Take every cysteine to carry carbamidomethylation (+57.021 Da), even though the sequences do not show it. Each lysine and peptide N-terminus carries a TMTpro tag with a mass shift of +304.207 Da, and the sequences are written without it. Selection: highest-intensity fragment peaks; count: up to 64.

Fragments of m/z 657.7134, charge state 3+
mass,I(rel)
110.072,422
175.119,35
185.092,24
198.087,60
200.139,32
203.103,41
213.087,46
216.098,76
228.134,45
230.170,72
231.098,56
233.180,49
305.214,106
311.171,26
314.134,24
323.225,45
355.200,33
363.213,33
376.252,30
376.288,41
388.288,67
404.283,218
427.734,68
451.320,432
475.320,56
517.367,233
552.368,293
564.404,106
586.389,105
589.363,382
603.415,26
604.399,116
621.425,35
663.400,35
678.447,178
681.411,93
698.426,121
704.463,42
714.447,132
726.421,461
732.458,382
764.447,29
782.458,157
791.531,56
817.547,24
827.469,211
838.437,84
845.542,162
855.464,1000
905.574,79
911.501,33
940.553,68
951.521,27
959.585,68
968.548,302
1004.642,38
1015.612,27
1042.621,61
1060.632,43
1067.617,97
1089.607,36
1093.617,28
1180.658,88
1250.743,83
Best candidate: VLSQLNTETETK
Certainty: confident, 99%
Modified residues: only the fixed ones; Mass error: +0.1 ppm; Intensity explained: 37%; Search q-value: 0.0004; Species: Python bivittatus; Neutral mass: 1970.118 Da; Residues the ladder does not order: none
Peak assignments: y1 451.320 | b4 732.458 | y2 552.368 | b2 517.367 | b1 404.283 | b5 845.542 | y4 782.458 | b4-H2O 714.447 | b3 604.399 | intact tag 305.214 | b3-H2O 586.389 | y3 681.411 | b6 959.585 | b7-H2O 1042.621 | b7 1060.632 | a4 704.463 | a1 376.288 | y3-H2O 663.400 | y5 911.501 | y4-H2O 764.447 | a5 817.547

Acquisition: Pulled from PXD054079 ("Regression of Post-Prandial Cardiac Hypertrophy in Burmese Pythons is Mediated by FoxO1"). Source species: Python bivittatus. Experimental condition: material: heart ventricle tissue; mixed: pooled feeding timepoints (TMT multiplex). Digestion protease: trypsin. Instrument of acquisition: Q Exactive HF-X. Peaks come from MaxQuant's processed lists, in which most multiply charged fragments are given as 1+.